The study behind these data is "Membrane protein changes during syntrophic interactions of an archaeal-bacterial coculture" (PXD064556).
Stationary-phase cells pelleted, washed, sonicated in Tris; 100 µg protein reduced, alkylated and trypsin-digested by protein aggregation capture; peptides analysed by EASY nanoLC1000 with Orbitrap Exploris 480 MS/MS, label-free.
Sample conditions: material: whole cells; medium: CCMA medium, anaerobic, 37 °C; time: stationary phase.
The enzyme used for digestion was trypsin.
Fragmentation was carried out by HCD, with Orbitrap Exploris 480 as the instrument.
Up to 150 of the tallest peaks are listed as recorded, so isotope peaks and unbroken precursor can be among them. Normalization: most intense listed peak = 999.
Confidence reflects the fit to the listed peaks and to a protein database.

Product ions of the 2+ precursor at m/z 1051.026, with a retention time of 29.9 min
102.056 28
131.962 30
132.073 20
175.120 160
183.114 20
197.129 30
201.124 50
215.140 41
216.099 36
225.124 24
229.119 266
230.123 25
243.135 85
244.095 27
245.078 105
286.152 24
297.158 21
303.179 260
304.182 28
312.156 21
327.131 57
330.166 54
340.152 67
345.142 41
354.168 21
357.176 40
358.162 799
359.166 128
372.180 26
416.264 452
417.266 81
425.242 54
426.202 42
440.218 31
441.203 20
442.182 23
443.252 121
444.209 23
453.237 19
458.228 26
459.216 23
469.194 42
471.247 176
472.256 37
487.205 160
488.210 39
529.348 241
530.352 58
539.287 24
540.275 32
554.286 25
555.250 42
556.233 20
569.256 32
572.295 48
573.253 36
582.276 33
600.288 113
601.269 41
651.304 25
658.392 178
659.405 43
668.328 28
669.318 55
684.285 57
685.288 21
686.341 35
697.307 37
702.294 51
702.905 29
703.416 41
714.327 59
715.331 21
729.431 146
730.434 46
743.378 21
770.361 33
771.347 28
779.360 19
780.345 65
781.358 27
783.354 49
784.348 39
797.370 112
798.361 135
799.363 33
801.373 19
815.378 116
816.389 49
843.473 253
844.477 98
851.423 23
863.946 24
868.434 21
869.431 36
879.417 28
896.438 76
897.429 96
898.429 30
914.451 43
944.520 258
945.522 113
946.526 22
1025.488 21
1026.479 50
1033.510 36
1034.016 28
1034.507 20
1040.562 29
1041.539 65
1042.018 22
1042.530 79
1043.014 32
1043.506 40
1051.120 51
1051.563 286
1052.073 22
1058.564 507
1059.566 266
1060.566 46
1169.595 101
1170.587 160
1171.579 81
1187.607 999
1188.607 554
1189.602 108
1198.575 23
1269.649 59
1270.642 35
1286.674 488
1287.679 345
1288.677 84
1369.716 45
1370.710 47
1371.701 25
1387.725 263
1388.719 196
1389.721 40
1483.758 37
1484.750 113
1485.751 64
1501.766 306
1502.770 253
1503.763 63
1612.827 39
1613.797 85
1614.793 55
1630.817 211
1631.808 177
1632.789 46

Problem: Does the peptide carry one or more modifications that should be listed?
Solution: No, none.

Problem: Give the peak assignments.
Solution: 102.056: imm(E); 175.120: y1; 201.124: a2; 215.140: internal EI-CO; 216.099: internal NT; 225.124: internal EI-H2O; 229.119: b2; 230.123: b2 iso1; 243.135: internal EI; 244.095: internal EN; 245.078: internal DE; 286.152: y2-NH3; 303.179: y2; 304.182: y2 iso1; 327.131: internal ENT-H2O; 330.166: a3; 340.152: b3-H2O; 345.142: internal ENT; 354.168: internal EIE-H2O; 357.176: internal IEN; 358.162: b3; 359.166: b3 iso1; 372.180: internal EIE; 416.264: y3; 417.266: y3 iso1; 443.252: a4; 444.209: internal ENTV; 453.237: b4-H2O; 458.228: internal IENT; 471.247: b4; 487.205: internal DEIE; 488.210: internal DEIE iso1; 529.348: y4; 530.352: y4 iso1; 572.295: a5; 582.276: b5-H2O; 600.288: b5; 658.392: y5; 686.341: a6; 697.307: b6-NH3; 714.327: b6; 715.331: b6 iso1; 729.431: y6; 730.434: y6 iso1; 797.370: b7-H2O; 798.361: b7-NH3; 799.363: b7-NH3 iso1; 815.378: b7; 843.473: y7; 844.477: y7 iso1; 863.946: y15-NH3++; 896.438: b8-H2O; 897.429: b8-NH3; 898.429: b8-NH3 iso1; 914.451: b8; 944.520: y8; 945.522: y8 iso1; 946.526: y8 iso2; 1025.488: b9-H2O; 1040.562: y9-H2O; 1041.539: y9-NH3; 1042.018: precursor-H2O++; 1058.564: y9; 1059.566: y9 iso1; 1060.566: y9 iso2; 1169.595: y10-H2O; 1170.587: y10-NH3; 1187.607: y10; 1188.607: y10 iso1; 1189.602: y10 iso2; 1269.649: y11-NH3; 1270.642: y11-NH3 iso1; 1286.674: y11; 1287.679: y11 iso1; 1288.677: y11 iso2; 1369.716: y12-H2O; 1370.710: y12-H2O iso1; 1387.725: y12; 1388.719: y12 iso1; 1389.721: y12 iso2; 1483.758: y13-H2O; 1484.750: y13-NH3; 1485.751: y13-NH3 iso1; 1501.766: y13; 1502.770: y13 iso1; 1503.763: y13 iso2; 1613.797: y14-NH3; 1614.793: y14-NH3 iso1; 1630.817: y14; 1631.808: y14 iso1

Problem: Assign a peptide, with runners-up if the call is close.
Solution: LDEIENTVENTNAEIIQR, near certain

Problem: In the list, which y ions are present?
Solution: y1, y2, y3, y4, y5, y6, y7, y8, y9, y10, y11, y12, y13 and y14.

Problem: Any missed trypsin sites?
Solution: Missed sites: 0.

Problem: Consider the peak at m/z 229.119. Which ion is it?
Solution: The ion b2 gives the peak at m/z 229.119; it corresponds to the first 2 residues (LD), charge 1+.

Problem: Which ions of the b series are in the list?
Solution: b2, b3, b4, b5, b6, b7 and b8.